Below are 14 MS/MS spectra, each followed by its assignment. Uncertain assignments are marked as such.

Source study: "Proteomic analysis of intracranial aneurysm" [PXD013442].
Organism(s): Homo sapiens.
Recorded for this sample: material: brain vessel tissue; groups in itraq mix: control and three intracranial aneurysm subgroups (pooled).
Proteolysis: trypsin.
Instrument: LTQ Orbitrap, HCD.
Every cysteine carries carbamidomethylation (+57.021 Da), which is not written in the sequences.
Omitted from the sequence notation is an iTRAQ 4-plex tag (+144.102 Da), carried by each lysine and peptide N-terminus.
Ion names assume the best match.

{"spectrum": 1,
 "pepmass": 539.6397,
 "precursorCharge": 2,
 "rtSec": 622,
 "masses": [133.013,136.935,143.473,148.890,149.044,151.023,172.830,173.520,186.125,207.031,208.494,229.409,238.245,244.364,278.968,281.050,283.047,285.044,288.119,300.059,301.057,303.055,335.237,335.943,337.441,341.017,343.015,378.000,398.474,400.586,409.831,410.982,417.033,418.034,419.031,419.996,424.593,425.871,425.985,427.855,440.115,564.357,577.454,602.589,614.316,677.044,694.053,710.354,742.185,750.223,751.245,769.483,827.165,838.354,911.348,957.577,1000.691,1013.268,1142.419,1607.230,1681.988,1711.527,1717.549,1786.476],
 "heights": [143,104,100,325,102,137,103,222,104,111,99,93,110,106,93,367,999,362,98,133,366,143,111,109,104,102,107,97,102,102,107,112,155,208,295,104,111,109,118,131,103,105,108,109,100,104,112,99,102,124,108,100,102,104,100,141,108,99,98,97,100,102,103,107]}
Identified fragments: nothing assigned
Peptide: no peptide assigned

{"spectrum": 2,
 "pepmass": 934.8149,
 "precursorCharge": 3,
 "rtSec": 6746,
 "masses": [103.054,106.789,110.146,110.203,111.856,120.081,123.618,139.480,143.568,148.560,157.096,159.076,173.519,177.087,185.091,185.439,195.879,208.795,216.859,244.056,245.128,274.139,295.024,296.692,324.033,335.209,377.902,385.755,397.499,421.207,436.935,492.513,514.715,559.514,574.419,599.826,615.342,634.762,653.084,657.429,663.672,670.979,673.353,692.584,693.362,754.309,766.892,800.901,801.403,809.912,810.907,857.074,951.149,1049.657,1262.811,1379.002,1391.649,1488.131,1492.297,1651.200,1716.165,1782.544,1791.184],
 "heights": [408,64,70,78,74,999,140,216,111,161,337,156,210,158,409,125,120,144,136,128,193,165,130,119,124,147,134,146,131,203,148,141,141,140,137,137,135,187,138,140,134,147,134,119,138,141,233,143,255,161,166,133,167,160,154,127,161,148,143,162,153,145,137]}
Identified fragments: nothing assigned
Peptide: no peptide assigned

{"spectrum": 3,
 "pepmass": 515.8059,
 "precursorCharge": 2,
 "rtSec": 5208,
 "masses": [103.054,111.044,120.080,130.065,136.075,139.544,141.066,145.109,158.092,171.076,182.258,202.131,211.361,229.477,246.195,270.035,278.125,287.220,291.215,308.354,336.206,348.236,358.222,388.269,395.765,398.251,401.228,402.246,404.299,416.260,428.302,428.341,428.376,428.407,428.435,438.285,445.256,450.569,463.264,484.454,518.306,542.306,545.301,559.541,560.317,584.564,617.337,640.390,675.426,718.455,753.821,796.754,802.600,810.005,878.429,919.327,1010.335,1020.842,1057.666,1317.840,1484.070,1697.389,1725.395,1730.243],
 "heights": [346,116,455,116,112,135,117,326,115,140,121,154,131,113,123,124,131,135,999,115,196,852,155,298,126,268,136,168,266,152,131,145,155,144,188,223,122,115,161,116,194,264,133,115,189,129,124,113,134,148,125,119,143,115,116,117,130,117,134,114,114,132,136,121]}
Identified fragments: nothing assigned
Peptide: unknown

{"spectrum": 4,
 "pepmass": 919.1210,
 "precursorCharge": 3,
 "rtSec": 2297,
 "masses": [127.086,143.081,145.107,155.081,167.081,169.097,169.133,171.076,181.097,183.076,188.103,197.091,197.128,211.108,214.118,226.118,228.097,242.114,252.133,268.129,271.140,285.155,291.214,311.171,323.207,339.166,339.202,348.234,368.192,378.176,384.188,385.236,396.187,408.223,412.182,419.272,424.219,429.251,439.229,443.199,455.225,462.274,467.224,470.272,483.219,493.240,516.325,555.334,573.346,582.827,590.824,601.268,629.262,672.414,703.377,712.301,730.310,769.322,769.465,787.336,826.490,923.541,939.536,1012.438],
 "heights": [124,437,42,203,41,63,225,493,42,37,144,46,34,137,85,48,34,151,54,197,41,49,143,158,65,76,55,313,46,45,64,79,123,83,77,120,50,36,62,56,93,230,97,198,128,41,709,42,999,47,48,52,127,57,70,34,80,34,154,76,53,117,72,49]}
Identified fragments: nothing assigned
Peptide: no confident match

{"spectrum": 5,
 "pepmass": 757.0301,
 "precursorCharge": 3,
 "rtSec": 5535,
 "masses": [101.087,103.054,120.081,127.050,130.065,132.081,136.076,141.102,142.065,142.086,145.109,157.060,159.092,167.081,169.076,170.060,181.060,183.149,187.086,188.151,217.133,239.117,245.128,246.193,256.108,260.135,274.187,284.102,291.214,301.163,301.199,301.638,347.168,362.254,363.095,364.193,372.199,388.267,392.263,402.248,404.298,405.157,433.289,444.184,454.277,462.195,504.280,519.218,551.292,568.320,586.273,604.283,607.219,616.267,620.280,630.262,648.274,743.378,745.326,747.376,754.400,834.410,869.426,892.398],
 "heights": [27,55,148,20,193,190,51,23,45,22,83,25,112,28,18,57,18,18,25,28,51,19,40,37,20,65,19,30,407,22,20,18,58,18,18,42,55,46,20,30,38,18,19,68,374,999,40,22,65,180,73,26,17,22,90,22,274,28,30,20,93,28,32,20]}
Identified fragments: nothing assigned
Peptide: no peptide assigned

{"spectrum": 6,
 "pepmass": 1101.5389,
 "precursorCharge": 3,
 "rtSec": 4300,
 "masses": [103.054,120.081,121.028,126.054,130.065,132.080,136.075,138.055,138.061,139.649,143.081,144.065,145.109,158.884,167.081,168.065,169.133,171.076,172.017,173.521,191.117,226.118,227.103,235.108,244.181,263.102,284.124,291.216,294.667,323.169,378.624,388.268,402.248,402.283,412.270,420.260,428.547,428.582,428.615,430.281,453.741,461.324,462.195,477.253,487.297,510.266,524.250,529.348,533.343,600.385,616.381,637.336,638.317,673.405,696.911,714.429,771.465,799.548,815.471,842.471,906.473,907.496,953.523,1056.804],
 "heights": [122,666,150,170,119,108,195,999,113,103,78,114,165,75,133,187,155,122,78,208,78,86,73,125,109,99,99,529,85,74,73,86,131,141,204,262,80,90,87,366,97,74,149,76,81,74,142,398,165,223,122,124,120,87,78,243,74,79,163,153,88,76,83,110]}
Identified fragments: 291.216 is y1 +K | 420.260 is y2 +E | 533.343 is y3 +L | 906.473 is y6 +PEM[Oxidation] | 453.741 is y6^2+ | 244.181 is b1 +V | 430.281 is b3 +SV | 529.348 is b4 +V | 600.385 is b5 +A | 714.429 is b6 +N | 815.471 is b7 +T | 402.248 is y2-18 | 616.381 is y4-64 | 842.471 is y6-64 | 412.270 is b3-18 | 402.283 is a3 | 120.081 is F immonium | 136.075 is Y immonium | 145.109 is whole tag
Peptide: VSVVANTPSGPVEAFDFDEYQPEM[Oxidation]LEK
Reliability: probable
Close rivals: none close
Mods: oxidation on M24 | Calculated mass: 3301.5944 Da | Explained intensity: 44% | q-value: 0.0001

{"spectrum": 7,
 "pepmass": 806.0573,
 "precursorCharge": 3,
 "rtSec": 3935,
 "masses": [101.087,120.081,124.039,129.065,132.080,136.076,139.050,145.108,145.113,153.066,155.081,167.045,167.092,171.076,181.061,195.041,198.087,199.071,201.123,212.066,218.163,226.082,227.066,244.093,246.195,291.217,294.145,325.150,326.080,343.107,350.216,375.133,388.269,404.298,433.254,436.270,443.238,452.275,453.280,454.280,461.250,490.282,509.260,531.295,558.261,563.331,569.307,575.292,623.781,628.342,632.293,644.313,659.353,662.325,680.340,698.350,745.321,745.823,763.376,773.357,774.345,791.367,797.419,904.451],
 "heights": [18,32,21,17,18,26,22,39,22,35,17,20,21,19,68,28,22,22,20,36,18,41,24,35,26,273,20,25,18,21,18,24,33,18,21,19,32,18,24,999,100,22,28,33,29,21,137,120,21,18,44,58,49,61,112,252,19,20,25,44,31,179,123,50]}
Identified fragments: 291.217 is y1 +K | 454.280 is y2 +Y | 569.307 is y3 +D | 698.350 is y4 +E | 797.419 is y5 +V | 461.250 is b3 +TSQ | 575.292 is b4 +N | 662.325 is b5 +S | 791.367 is b6 +E | 904.451 is b7 +L | 436.270 is y2-18 | 680.340 is y4-18 | 443.238 is b3-18 | 558.261 is b4-17 | 644.313 is b5-18 | 773.357 is b6-18 | 774.345 is b6-17 | 218.163 is a1 | 433.254 is a3 | 763.376 is a6 | 244.093 is int(QD) | 375.133 is int(MQD) | 136.076 is Y immonium
Peptide: TSQNSELNNMQDLVEDYK
Reliability: confident
Close rivals: none close
Mods: only the fixed ones | Calculated mass: 2415.1468 Da | Explained intensity: 72% | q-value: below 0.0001

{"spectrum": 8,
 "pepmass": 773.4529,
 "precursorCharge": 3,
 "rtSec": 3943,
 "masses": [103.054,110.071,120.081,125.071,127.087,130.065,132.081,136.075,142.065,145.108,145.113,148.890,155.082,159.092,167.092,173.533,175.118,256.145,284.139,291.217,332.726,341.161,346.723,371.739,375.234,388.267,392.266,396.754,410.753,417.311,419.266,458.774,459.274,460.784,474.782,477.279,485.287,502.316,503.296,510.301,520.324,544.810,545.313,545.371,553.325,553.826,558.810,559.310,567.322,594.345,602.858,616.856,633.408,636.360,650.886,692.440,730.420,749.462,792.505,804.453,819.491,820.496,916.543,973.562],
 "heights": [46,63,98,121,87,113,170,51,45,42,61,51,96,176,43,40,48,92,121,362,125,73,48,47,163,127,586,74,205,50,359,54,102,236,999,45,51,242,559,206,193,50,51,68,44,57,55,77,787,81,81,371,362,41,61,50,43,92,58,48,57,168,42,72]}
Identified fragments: 291.217 is y1 +K | 392.266 is y2 +T | 520.324 is y3 +Q | 633.408 is y4 +I | 819.491 is y5 +W | 916.543 is y6 +P | 458.774 is y6^2+ | 973.562 is y7 +G | 417.311 is b1 +K | 545.371 is b2 +Q | 692.440 is b3 +F | 346.723 is b3^2+ | 749.462 is b4 +G | 375.234 is b4^2+ | 820.496 is b5 +A | 410.753 is b5^2+ | 474.782 is b6^2+ +Q | 510.301 is b7^2+ +A | 567.322 is b8^2+ +N | 616.856 is b9^2+ +V | 502.316 is y3-18 | 503.296 is y3-17 | 558.810 is b8-17^2+ | 792.505 is a5 | 127.087 is int(GP-28) | 155.082 is int(GP) | 256.145 is int(PW-28) | 284.139 is int(PW) | 341.161 is int(GPW) | 120.081 is F immonium | 159.092 is W immonium | 559.310 is b8-17^2+ iso1
Peptide: KQFGAQANVIGPWIQTK
Reliability: confident
Close rivals: none close
Mods: only the fixed ones | Calculated mass: 2317.3272 Da | Explained intensity: 72% | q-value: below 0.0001

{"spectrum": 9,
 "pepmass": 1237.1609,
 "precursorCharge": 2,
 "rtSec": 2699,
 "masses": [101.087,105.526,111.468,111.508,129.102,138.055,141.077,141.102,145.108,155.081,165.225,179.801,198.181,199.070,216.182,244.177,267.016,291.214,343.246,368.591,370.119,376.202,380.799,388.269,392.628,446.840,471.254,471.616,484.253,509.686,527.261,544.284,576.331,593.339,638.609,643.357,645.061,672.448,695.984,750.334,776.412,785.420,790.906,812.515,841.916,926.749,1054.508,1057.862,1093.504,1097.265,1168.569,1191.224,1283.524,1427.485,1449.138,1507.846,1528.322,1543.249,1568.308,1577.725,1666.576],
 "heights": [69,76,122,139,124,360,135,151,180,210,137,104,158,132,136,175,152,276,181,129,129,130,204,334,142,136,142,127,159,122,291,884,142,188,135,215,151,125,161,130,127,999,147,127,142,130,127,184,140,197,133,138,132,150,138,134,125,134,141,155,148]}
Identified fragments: 544.284 is y5 | 643.357 is y6 +V | 785.420 is y15^2+ | 244.177 is b1 +V | 343.246 is b2 +V | 593.339 is b4 +YS | 527.261 is y5-17 | 776.412 is y15-18^2+ | 216.182 is a1 | 145.108 is whole tag
Peptide: VVYSPVDGTRPSESIVVPGNTR
Reliability: probable
Close rivals: none close
Mods: only the fixed ones | Calculated mass: 2472.3094 Da | Explained intensity: 31% | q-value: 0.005

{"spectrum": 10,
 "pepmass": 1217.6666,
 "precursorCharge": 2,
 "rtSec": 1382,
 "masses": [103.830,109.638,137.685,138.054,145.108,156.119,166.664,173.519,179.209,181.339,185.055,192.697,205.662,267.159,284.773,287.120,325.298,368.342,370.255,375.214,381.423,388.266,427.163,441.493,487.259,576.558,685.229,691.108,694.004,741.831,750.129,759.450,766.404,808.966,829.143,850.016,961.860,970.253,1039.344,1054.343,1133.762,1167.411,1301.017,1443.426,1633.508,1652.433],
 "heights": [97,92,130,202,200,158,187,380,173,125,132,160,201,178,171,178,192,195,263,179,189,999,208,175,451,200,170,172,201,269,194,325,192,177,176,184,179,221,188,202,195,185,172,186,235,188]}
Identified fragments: 388.266 is y2 +PK | 487.259 is b4 | 759.450 is b5 +K | 370.255 is y2-18 | 145.108 is whole tag
Peptide: AVGDKLPECEAVCGKPK
Reliability: possible
Close rivals: none close

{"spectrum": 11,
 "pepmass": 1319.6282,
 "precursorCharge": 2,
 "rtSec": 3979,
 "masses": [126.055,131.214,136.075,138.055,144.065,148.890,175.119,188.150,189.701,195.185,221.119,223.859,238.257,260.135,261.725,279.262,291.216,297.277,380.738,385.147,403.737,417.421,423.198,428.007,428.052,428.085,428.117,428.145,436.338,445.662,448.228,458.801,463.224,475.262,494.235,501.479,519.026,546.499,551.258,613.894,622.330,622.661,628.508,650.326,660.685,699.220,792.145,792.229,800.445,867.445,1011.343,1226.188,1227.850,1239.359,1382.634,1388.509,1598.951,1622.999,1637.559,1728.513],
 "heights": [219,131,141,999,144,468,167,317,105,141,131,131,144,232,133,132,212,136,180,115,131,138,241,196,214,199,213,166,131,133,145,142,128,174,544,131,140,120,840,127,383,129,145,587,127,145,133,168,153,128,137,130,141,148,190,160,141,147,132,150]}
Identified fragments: 175.119 is y1 +R | 475.262 is y4 +TAQ | 260.135 is b1 +D | 423.198 is b2 +Y | 494.235 is b3 +A | 551.258 is b4 +G | 650.326 is b5 +V | 622.330 is a5 | 136.075 is Y immonium
Peptide: DYAGVFSDAGLTFTSSSGQQTAQR
Reliability: probable
Close rivals: none close
Mods: only the fixed ones | Calculated mass: 2637.2429 Da | Explained intensity: 27% | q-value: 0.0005

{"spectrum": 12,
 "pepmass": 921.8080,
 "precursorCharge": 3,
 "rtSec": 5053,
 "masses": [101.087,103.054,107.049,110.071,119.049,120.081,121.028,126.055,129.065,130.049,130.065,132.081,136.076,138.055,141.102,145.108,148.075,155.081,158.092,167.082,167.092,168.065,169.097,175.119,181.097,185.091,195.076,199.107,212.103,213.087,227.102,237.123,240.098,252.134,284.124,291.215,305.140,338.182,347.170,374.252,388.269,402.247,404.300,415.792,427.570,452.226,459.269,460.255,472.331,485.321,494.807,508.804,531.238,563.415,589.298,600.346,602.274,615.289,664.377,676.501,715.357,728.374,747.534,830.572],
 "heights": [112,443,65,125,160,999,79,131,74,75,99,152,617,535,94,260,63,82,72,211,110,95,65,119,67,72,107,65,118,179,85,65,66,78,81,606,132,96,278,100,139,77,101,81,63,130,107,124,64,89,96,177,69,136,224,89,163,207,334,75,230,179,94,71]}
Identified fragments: 291.215 is y1 +K | 563.415 is y2 +K | 676.501 is y3 +L | 747.534 is y4 +A | 347.170 is b2 +SD | 460.255 is b3 +L | 589.298 is b4 +E | 830.572 is y5-64 | 136.076 is Y immonium | 145.108 is whole tag
Peptide: SDLEM[Oxidation]QYETLQEELM[Oxidation]ALKK
Reliability: probable
Close rivals: none close
Mods: oxidation on M5 and oxidation on M15 | Calculated mass: 2762.4084 Da | Explained intensity: 24% | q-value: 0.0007

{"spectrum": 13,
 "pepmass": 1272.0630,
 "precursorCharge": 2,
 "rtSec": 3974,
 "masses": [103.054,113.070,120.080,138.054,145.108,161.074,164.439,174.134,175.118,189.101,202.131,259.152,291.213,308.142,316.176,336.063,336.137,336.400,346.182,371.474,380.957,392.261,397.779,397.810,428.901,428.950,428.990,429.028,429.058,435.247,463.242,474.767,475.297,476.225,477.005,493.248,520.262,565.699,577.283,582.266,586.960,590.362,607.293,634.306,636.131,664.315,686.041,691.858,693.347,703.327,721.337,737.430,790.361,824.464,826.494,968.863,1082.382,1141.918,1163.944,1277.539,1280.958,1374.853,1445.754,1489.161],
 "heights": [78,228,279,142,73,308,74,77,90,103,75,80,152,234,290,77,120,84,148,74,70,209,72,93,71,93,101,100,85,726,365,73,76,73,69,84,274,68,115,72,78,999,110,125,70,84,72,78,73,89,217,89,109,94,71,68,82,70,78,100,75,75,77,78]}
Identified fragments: 175.118 is y1 +R | 346.182 is y4 +GGG | 493.248 is y5 +F | 607.293 is y7 +GG | 664.315 is y8 +G | 202.131 is b1 +G | 259.152 is b2 +G | 316.176 is b3 +G | 463.242 is b4 +F | 520.262 is b5 +G | 577.283 is b6 +G | 634.306 is b7 +G | 721.337 is b8 +S | 476.225 is y5-17 | 703.327 is b8-18 | 790.361 is b9-18 | 174.134 is a1 | 435.247 is a4 | 693.347 is a8 | 120.080 is F immonium | 145.108 is whole tag
Peptide: GGGFGGGSSFGGGSGFSGGGFGGGGFGGGR
Reliability: probable
Close rivals: none close
Mods: only the fixed ones | Calculated mass: 2542.1132 Da | Explained intensity: 41% | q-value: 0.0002

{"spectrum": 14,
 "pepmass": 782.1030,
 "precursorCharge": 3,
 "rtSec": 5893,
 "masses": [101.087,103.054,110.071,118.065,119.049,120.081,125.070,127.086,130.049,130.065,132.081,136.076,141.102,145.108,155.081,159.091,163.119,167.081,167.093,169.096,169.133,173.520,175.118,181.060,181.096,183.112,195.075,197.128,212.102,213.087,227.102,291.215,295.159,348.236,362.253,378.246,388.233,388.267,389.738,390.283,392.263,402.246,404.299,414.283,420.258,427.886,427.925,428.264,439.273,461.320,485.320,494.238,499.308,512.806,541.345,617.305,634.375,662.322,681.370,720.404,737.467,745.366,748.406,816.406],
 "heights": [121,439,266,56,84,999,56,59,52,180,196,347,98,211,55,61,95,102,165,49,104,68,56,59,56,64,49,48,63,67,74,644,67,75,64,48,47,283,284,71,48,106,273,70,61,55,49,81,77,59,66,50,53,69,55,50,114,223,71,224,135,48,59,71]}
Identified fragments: 175.118 is y1 +R | 720.404 is y6 | 389.738 is b4^2+ | 439.273 is b5^2+ +V | 512.806 is b6^2+ +F | 120.081 is F immonium | 136.076 is Y immonium | 145.108 is whole tag
Peptide: VFKDVFLEMNIPYSVVR
Reliability: possible
Close rivals: none close